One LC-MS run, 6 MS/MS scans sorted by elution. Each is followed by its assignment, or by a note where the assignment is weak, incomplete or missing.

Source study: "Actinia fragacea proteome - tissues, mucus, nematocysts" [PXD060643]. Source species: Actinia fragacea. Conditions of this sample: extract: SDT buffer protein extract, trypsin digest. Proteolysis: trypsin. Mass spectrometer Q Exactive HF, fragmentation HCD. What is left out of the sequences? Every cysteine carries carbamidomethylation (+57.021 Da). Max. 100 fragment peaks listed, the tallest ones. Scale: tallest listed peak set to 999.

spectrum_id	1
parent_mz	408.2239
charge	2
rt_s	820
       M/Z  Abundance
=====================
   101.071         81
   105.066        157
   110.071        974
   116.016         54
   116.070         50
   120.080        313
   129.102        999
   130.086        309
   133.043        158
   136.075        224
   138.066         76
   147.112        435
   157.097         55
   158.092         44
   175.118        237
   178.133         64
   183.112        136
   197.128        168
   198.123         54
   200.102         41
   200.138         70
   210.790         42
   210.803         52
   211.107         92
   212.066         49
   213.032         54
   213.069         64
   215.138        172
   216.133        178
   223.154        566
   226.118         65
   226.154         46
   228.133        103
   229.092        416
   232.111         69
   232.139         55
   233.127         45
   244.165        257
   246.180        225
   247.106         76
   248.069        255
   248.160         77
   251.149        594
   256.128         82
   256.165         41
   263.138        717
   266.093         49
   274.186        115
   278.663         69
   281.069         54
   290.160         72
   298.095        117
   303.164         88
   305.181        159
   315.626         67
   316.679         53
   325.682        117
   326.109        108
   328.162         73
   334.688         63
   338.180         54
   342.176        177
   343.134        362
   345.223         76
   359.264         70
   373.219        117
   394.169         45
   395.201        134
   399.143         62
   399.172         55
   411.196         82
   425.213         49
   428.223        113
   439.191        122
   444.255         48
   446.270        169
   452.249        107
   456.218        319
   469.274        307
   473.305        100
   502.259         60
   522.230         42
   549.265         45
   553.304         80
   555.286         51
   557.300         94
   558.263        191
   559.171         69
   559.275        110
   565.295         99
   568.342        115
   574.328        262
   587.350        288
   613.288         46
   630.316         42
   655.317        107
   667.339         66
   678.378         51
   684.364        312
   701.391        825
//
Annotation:
263.138 y2
565.295 y5
678.378 y6
251.149 b2
338.180 b3
425.213 b4
553.304 b5
325.682 b6²⁺
373.219 y3-H2O
316.679 b6-H2O²⁺
223.154 a2
303.164 int. SSK
110.071 H immonium
120.080 F immonium
Candidate: HLSSKPF
Certainty: 75%
Alternatives: something else, probability 25%

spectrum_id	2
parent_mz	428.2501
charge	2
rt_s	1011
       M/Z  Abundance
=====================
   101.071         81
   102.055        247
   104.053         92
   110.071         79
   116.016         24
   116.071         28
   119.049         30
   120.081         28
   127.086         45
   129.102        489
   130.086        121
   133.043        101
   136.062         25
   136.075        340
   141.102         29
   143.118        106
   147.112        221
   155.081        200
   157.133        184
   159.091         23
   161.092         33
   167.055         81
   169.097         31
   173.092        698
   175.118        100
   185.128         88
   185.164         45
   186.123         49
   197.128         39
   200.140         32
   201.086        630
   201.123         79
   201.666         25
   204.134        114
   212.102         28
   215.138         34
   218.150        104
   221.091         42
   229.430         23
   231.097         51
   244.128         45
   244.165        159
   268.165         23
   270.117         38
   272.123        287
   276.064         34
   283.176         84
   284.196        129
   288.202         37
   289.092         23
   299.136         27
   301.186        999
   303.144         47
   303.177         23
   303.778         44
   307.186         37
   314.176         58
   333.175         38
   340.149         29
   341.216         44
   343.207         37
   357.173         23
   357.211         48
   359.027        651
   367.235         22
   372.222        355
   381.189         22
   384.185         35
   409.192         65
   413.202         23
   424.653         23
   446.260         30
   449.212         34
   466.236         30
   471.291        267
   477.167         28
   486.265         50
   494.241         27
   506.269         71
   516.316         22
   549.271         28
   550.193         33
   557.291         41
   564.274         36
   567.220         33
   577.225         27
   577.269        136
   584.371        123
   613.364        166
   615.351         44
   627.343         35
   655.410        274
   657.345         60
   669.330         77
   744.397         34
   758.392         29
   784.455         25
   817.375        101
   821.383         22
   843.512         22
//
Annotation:
147.112 y1
204.134 y2
301.186 y3
372.222 y4
471.291 y5
584.371 y6
655.410 y7
784.455 y8
201.086 b2
272.123 b3
129.102 y1-H2O
130.086 y1-NH3
186.123 y2-H2O
283.176 y3-H2O
173.092 a2
244.128 a3
127.086 int. PG-CO
141.102 int. AP-CO
155.081 int. PG
157.133 int. AI-CO
169.097 int. AP
185.128 int. AI
268.165 int. VAP
284.196 int. AIV
102.055 E immonium
Candidate: AEAIVAPGK
Certainty: 99%
Precursor error: -0.6 ppm | Explained intensity: 56%

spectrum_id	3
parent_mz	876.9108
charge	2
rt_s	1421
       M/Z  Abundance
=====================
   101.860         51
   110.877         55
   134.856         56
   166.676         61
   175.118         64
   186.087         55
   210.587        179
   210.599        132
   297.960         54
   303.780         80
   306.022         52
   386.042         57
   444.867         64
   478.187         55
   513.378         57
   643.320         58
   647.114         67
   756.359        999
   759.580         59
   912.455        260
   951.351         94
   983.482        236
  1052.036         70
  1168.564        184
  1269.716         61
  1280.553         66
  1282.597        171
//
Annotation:
175.118 y1
643.320 y6
756.359 y7
912.455 y9
983.482 y10
1168.564 y12
1282.597 y13
186.087 b2
Candidate: GQDGLNGQAGVP(ox)GPQGER
Certainty: 40%
Alternatives: something else, probability 60%

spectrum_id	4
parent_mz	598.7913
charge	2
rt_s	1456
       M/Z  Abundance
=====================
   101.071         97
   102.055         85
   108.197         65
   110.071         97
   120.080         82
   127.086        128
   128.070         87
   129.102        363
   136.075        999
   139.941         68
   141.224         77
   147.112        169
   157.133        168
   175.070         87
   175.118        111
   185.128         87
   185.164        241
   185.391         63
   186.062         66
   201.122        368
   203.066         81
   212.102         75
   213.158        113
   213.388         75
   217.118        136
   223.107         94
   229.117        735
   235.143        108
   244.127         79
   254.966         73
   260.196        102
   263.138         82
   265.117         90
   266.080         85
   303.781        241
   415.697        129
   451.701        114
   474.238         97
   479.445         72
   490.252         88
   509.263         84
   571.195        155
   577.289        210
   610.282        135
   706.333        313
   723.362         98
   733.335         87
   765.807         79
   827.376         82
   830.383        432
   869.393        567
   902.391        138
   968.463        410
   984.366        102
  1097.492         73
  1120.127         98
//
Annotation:
175.118 y1
490.252 y4
577.289 y5
706.333 y6
869.393 y7
968.463 y8
1097.492 y9
229.117 b2
201.122 a2
235.143 int. VY-CO
263.138 int. VY
102.055 E immonium
136.075 Y immonium
Candidate: VEVYESESVR
Certainty: 99%
Precursor error: -3.4 ppm | Explained intensity: 45%

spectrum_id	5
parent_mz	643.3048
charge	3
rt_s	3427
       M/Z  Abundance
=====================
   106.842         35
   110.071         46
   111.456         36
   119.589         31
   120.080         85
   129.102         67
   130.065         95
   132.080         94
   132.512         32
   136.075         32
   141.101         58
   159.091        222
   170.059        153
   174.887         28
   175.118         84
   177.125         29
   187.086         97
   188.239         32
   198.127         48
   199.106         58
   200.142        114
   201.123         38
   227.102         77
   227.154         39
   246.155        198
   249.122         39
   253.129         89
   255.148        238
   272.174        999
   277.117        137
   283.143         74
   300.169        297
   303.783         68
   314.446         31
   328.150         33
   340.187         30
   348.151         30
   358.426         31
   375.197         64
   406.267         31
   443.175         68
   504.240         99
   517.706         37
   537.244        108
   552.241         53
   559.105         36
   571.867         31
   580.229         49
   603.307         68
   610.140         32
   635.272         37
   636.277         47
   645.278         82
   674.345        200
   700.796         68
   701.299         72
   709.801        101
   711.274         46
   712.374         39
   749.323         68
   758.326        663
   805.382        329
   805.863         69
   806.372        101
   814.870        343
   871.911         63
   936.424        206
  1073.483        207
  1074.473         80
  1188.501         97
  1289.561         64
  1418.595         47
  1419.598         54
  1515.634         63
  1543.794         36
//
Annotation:
175.118 y1
246.155 y2
375.197 y3
504.240 y4
603.307 y5
674.345 y6
805.382 y7
936.424 y8
1073.483 y9
537.244 y9²⁺
1188.501 y10
1289.561 y11
645.278 y11²⁺
1418.595 y12
709.801 y12²⁺
1515.634 y13
758.326 y13²⁺
814.870 y14²⁺
300.169 b2
636.277 y11-H2O²⁺
700.796 y12-H2O²⁺
749.323 y13-H2O²⁺
805.863 y14-H2O²⁺
272.174 a2
199.106 int. PE-CO
227.102 int. PE
328.150 int. PET
340.187 int. LPE
443.175 int. PETD
580.229 int. PETDH
711.274 int. PETDHM
110.071 H immonium
159.091 W immonium
701.299 y12-H2O²⁺ 13C
1419.598 y12 13C
Candidate: WILPETDHMMAVEEAR
Certainty: 99%
Precursor error: -2.2 ppm | Explained intensity: 68%

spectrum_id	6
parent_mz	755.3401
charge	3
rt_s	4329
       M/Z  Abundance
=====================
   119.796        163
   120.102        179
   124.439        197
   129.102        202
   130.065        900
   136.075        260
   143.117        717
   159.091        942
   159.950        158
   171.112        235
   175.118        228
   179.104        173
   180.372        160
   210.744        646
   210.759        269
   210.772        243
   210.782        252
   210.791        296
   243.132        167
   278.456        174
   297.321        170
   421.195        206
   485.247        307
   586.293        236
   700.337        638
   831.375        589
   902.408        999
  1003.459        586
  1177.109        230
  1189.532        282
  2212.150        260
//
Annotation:
175.118 y1
485.247 y3
586.293 y4
700.337 y5
831.375 y6
902.408 y7
1003.459 y8
1189.532 y9
171.112 b2
143.117 a2
136.075 Y immonium
159.091 W immonium
Candidate: AVGIDNESGMTWTAMNTYFR
Certainty: 90%
Precursor error: -2.3 ppm | Explained intensity: 54%